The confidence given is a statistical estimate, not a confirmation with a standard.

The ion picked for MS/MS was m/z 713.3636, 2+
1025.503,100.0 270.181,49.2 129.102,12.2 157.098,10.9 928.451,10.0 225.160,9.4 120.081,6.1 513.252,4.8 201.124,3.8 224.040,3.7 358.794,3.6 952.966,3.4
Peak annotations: {"y8": 928.451, "y9": 1025.503, "y9²⁺": 513.252, "b2": 157.098, "b3": 270.181, "a2": 129.102, "Imm-F": 120.081}
Match: GVIMPGTGEVYFR
P(correct): 0.90
Modified residues: none
Elemental formula: C65H100N16O18S
Monoisotopic mass: 1424.7122 Da
Precursor error: +0.3 ppm
Share of listed intensity explained: 89%
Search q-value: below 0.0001
Precursor neutral mass: 1424.713 Da

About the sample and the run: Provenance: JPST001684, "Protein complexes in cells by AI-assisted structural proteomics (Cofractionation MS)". Species sampled: Bacillus subtilis subsp. subtilis str. 168. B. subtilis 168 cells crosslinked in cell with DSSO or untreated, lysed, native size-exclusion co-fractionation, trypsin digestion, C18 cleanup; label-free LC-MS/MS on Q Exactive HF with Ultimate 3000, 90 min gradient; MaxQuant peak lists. Sample conditions: strain: 168. The digesting enzyme was trypsin.